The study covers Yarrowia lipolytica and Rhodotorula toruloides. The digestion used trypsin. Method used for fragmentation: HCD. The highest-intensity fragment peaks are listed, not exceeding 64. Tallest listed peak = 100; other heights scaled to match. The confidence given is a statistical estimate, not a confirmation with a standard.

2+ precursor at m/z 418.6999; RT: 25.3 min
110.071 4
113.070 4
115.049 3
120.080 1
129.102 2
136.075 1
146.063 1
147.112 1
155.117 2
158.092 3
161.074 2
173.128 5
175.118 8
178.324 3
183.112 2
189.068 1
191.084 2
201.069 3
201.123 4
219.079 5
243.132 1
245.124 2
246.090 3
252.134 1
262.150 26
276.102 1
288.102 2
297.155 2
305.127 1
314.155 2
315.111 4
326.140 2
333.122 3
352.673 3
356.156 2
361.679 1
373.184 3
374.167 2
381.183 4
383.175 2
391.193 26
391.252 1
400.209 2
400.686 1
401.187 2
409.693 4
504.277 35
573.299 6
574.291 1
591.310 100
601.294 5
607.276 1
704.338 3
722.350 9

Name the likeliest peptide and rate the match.
GGMSLESR
Conf.: 90%
Alternatives: GGMSIESR (confidence 5%)

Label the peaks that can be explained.
b2 115.049 | y1-17 158.092 | int(GM-28) 161.074 | int(SL-28) 173.128 | y1 175.118 | int(SL-18) 183.112 | int(GM) 189.068 | int(MS-28) 191.084 | int(MS-18) 201.069 | int(SL) 201.123 | int(MS) 219.079 | int(LE) 243.132 | y2-17 245.124 | b3 246.090 | y2 262.150 | int(GMS) 276.102 | a4 305.127 | b4-18 315.111 | b4 333.122 | y6-18^2 352.673 | y6^2 361.679 | y3-18 373.184 | y3-17 374.167 | y7-18^2 381.183 | y3 391.193 | parent-18^2 409.693 | y4 504.277 | y5-18 573.299 | y5 591.310 | y6-18 704.338 | y6 722.350

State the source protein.
FGENESH: predicted gene_5.20 protein (FGENESH: predicted gene_5.20, A0A0K3CA34, Rhodotorula toruloides), residues 892 to 899; it is shared, with other genes numbering 2.

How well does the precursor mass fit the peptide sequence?
Taking 418.7002 as the calculated m/z, the error equals -0.7 ppm.

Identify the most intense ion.
The signal at m/z 591.310 is annotated y5: the last 5 residues (SLESR), charge 1+.

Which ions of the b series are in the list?
b2, b3 and b4.